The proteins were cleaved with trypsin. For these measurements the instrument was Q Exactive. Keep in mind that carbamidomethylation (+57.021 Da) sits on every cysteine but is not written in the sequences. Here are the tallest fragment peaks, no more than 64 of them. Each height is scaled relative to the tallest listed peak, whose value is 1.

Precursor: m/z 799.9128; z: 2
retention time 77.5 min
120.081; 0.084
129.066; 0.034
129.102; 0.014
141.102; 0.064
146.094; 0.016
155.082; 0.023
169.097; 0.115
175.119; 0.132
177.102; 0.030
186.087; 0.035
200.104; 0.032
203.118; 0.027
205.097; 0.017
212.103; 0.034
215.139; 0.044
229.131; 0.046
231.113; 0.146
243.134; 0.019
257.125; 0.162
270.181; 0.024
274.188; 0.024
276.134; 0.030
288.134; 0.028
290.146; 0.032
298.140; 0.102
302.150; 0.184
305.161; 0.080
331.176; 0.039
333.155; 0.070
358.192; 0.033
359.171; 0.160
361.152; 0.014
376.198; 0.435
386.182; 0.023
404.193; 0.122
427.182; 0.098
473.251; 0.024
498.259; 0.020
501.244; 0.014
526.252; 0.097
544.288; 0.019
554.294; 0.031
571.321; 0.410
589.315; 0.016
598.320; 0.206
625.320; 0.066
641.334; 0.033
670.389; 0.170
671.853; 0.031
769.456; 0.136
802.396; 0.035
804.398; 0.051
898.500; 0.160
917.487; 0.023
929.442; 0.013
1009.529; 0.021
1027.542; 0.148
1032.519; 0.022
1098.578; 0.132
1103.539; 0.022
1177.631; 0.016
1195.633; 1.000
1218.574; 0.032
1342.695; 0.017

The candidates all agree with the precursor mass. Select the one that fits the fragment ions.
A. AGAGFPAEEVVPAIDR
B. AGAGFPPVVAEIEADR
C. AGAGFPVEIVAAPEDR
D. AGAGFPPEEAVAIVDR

AGAGFPAEEVVPAIDR (A).

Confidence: almost certain, 99%
Ion assignments: 120.081 is immonium F, 129.066 is b(2), 141.102 is int PA-CO, 169.097 is int PA, 175.119 is y(1), 177.102 is int GF-CO, 186.087 is int GAG, 200.104 is b(3), 205.097 is int GF, 229.131 is a(4), 257.125 is b(4), 276.134 is int AGF, 290.146 is y(2), 298.140 is int PAE, 302.150 is int GFP, 333.155 is int GAGF, 376.198 is a(5), 386.182 is b(5)-H2O, 404.193 is b(5), 427.182 is int PAEE, 473.251 is a(6), 501.244 is b(6), 526.252 is int PAEEV, 554.294 is y(5)-NH3, 571.321 is y(5), 589.315 is y(11)-H2O²⁺, 598.320 is y(11)²⁺, 625.320 is int PAEEVV, 670.389 is y(6), 671.853 is y(12)²⁺, 769.456 is y(7), 898.500 is y(8), 929.442 is b(10), 1009.529 is y(9)-H2O, 1027.542 is y(9), 1098.578 is y(10), 1177.631 is y(11)-H2O, 1195.633 is y(11), 1342.695 is y(12)